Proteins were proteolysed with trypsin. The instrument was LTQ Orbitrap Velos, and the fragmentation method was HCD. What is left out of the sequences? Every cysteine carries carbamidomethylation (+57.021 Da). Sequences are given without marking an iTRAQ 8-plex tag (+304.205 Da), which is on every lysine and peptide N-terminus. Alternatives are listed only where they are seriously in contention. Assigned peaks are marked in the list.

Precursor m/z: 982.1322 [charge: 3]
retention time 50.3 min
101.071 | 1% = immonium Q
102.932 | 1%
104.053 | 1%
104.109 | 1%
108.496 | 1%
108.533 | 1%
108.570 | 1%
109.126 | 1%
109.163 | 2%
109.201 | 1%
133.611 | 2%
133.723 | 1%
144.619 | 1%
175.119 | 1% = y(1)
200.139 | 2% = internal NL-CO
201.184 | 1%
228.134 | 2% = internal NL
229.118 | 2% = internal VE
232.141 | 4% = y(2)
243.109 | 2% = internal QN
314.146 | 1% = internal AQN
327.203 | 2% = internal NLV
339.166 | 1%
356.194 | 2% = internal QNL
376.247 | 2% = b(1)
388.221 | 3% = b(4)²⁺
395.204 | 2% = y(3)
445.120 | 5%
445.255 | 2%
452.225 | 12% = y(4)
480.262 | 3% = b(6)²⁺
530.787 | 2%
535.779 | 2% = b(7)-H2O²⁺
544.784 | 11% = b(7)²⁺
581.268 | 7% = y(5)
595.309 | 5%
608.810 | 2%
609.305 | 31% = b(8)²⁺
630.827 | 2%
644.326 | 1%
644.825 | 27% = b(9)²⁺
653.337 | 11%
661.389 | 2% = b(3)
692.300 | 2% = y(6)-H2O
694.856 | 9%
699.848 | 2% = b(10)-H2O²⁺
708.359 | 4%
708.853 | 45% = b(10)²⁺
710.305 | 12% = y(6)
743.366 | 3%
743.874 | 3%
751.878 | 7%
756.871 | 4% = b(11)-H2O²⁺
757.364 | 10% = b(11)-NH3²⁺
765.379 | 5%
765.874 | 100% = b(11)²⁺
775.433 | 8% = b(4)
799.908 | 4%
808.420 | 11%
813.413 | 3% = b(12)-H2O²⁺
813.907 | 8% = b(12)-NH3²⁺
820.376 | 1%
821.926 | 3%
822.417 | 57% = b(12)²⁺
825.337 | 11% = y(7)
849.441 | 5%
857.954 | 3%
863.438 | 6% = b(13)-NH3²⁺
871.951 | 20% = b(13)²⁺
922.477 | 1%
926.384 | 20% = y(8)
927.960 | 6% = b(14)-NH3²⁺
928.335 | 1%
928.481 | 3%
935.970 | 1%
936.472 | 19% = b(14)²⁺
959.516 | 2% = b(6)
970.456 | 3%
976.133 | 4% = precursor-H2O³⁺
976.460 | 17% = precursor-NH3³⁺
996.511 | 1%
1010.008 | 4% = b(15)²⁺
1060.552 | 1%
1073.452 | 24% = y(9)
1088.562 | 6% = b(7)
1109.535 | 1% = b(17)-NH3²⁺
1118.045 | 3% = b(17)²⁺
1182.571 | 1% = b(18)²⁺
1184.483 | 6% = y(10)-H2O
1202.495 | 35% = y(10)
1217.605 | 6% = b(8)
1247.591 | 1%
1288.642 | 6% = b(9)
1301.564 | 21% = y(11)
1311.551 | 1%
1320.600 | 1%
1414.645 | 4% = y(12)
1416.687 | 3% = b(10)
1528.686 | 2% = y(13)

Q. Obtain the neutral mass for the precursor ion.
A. 2943.375 Da = 3 × (m/z − 1.00728).

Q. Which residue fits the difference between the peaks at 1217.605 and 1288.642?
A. Gap of 71.037 observed, consistent with residue mass 71.037 for alanine (A).

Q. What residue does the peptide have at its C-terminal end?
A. Arginine (R)

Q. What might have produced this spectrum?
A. ARENPSEEAQNLVEFTDEEGYGR (confidence 0.99)